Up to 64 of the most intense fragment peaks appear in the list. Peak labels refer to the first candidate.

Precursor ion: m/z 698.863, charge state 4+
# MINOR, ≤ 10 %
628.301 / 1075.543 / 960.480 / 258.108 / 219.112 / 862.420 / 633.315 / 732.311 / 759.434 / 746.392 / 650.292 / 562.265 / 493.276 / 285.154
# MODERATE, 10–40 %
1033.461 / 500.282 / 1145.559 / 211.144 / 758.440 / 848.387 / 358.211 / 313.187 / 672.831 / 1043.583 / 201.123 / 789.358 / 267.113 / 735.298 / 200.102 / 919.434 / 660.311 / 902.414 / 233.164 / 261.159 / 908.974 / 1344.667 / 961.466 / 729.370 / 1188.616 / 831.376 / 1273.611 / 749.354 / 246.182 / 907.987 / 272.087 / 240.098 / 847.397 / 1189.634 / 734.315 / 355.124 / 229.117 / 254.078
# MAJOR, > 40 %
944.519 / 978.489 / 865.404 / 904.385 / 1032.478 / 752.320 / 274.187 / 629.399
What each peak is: 274.19: y2 +VR, 500.28: y4 +PE, 660.31: y5 +C[Carbamidomethyl], 789.36: y6 +E, 904.39: y7 +D, 1032.48: y8 +K, 1145.56: y9 +L, 1273.61: y10 +Q, 1344.67: y11 +A, 672.83: y11 2+, 729.37: y12 2+ +L, 907.99: y15 2+ +PLF, 272.09: b2 +[Acetyl]-DN, 752.32: b6, 865.40: b7 +L, 978.49: b8 +L, 1075.54: b9 +P, 1188.62: b10 +L, 628.30: y10-H2O 2+, 254.08: b2-H2O, 355.12: b3-H2O, 734.32: b6-H2O, 735.30: b6-NH3, 847.40: b7-H2O, 848.39: b7-NH3, 960.48: b8-H2O, 961.47: b8-NH3, 200.10: internal AQ, 201.12: internal EV-CO, 211.14: internal LP, 229.12: internal EV, 233.16: internal LF-CO, 261.16: internal LF, 313.19: internal LAQ, 358.21: internal PLF, 493.28: internal IEHL
Best hit: [Acetyl]-DNTIEHLLPLFLAQLKDEC[Carbamidomethyl]PEVR
Match confidence: 0.45
Observed mass: 2791.423 Da

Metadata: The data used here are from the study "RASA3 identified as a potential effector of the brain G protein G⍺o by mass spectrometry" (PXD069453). The sample is from Mus musculus. Conditions of this sample: material: whole brain lysate immunoprecipitate; treatment: control IgG IP; extract: gel plug in-gel tryptic digest. Proteins were digested with trypsin. Spectra from Q Exactive Plus.